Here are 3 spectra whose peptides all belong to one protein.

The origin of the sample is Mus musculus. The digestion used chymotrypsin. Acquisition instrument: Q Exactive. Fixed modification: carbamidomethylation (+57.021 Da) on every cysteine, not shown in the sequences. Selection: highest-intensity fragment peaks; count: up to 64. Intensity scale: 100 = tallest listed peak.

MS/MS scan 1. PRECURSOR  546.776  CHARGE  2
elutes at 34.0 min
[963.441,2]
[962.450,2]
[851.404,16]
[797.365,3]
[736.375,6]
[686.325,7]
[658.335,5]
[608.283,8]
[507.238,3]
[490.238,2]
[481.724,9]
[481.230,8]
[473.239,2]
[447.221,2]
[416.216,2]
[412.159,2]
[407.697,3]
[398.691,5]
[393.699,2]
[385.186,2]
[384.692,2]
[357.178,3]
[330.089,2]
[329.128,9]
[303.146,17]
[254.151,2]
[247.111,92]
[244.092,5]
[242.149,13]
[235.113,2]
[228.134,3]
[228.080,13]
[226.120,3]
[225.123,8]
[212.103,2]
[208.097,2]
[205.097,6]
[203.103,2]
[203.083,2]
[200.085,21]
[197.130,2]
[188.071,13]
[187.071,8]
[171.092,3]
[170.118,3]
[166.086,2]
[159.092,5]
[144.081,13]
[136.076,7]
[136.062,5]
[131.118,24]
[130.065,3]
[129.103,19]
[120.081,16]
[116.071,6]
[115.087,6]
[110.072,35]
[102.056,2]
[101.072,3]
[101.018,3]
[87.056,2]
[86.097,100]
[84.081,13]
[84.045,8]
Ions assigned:
- Imm-Q-NH3, 84.05
- Imm-K-NH3, 84.08
- Imm-L/I, 86.10
- Imm-Q, 101.07
- Imm-H, 110.07
- Imm-F, 120.08
- y(1), 166.09
- internal-GF, 205.10
- b(2)-NH3, 225.12
- b(2), 242.15
- internal-QD, 244.09
- y(2), 303.15
- b(3), 357.18
- internal-QDKT, 473.24
- y(8)-H2O++, 481.23
- y(8)-NH3++, 481.72
- y(8)++, 490.24
- y(4), 507.24
- y(5), 608.28
- y(6), 736.38
- y(7), 851.40
- y(8)-NH3, 962.45
What it could be:
* LQDKTGFHF - firm, 99%

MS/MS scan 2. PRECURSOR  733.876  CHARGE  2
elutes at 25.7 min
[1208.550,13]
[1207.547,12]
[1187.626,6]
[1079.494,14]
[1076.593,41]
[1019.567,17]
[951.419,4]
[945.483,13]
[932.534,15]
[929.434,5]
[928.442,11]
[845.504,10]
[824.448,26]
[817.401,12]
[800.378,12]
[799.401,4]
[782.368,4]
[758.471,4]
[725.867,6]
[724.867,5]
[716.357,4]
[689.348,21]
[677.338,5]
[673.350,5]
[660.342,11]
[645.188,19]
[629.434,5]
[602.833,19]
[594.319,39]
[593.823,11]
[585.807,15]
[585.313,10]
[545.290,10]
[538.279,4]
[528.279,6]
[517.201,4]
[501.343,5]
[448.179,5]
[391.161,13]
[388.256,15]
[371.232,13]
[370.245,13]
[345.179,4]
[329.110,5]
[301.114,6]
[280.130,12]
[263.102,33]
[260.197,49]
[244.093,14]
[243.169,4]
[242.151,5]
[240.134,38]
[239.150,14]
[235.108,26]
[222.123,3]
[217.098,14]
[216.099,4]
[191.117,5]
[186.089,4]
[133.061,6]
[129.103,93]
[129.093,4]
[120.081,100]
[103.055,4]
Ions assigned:
- Imm-F, 120.08
- internal-QG, 186.09
- internal-DQ-CO, 216.10
- a(2), 235.11
- internal-IQ, 242.15
- y(2)-NH3, 243.17
- internal-DQ, 244.09
- y(2), 260.20
- b(2), 263.10
- internal-DQG, 301.11
- internal-SEK, 345.18
- y(3)-H2O, 370.25
- y(3)-NH3, 371.23
- y(3), 388.26
- b(3), 391.16
- b(4), 448.18
- y(4), 501.34
- b(5)-H2O, 517.20
- y(11)-H2O++, 593.82
- y(11)-NH3++, 594.32
- y(11)++, 602.83
- y(5), 629.43
- y(12)++, 660.34
- precursor-H2O++, 724.87
- y(6), 758.47
- y(7), 845.50
- y(8), 932.53
- y(9), 1019.57
- y(10), 1076.59
- b(10), 1079.49
- y(11)-NH3, 1187.63
- b(11), 1207.55
- b(11) 13C, 1208.55
What it could be:
* FDQGSSSEKIQKL - firm, 99%

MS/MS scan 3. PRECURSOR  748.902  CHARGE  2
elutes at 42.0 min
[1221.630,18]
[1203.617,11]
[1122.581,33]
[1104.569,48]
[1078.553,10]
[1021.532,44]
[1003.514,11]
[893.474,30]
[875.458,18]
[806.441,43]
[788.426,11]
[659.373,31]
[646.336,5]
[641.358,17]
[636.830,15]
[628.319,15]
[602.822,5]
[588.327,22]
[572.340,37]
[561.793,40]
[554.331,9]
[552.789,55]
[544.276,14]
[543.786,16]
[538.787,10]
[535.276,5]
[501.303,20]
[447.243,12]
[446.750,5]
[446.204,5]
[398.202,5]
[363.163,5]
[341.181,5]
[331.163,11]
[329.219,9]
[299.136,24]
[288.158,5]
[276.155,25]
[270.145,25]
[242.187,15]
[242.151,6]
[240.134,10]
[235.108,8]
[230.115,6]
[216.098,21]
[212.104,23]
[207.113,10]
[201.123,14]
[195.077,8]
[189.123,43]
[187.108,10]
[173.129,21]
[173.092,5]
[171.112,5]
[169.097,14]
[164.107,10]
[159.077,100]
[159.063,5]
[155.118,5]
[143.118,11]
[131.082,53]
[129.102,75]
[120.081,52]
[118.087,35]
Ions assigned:
- y(1), 118.09
- Imm-F, 120.08
- internal-AS-CO, 131.08
- internal-AS, 159.08
- internal-VS-H2O, 169.10
- y(2)-H2O, 171.11
- internal-TA, 173.09
- internal-LS-CO, 173.13
- internal-VS, 187.11
- y(2), 189.12
- internal-LS, 201.12
- internal-SF-CO, 207.11
- internal-QT-H2O, 212.10
- internal-SQ, 216.10
- internal-QT, 230.12
- internal-SF, 235.11
- b(2), 242.19
- internal-TVS-H2O, 270.15
- y(3), 276.16
- internal-TVS, 288.16
- b(3), 329.22
- internal-STAA, 331.16
- b(9)++, 447.24
- b(5), 501.30
- b(11)-H2O++, 552.79
- b(6)-H2O, 554.33
- b(11)++, 561.79
- b(6), 572.34
- b(7)-H2O, 641.36
- b(13)-NH3++, 646.34
- b(7), 659.37
- b(8)-H2O, 788.43
- b(8), 806.44
- b(9)-H2O, 875.46
- b(9), 893.47
- b(10)-H2O, 1003.51
- b(10), 1021.53
- b(11)-H2O, 1104.57
- b(11), 1122.58
What it could be:
* KLSTAASFSQTVSAV - firm, 99%

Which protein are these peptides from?
Chymotrypsinogen A (P00766, Bos taurus).

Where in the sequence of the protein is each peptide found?
LQDKTGFHF (33-41), FDQGSSSEKIQKL (71-83), KLSTAASFSQTVSAV (107-121).

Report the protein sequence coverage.
Sequence coverage: 37/245 residues, 15%.